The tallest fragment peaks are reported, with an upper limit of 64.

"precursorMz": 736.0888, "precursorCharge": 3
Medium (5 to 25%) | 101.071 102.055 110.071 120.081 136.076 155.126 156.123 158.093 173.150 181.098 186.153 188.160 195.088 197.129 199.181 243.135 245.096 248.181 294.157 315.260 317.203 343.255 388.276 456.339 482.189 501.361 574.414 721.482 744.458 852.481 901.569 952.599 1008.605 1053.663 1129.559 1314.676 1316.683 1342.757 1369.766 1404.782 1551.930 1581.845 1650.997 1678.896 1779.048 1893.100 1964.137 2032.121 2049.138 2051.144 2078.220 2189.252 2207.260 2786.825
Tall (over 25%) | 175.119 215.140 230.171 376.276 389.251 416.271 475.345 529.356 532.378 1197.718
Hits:
1) (tmt)-SVLPPDGNGSPVLPDK(tmt)R (firm, 99%)
Theoretical neutral mass: 2205.2523 Da
Bond coverage: 8 of 16
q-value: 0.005
Protein match: ADP-ribosylation factor-like protein 6-interacting protein 6 (ARL6IP6, Q8N6S5)
Residues: 71-87
Taxon: Homo sapiens
Residues whose order the peaks leave open: P4-N8, G9-S10, P11-L13, P14-D15
Fragment matches:
175.119  y1
532.378  y2
744.458  y4
1053.663  y7
1197.718  y9
317.203  b1
416.271  b2
529.356  b3
158.093  y1-NH3
388.276  a2
501.361  a3
230.171  cleaved tag

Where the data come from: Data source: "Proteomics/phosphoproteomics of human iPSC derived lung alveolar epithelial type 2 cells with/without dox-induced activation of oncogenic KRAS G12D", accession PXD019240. Sample species: Homo sapiens. Experimental condition: strain: iPSC line with NKX2-1 GFP and SFTPC tdTomato reporters; material: iPSC-derived alveolar epithelial type 2 cells; genotype: doxycycline-inducible KRAS G12D in AAVS1; extract: whole proteome; tmt mix: doxycycline vs vehicle. Cleaved with trypsin. Instrument | Q Exactive HF-X. Fragment peaks have been charge-reduced to 1+ wherever their charge could be determined.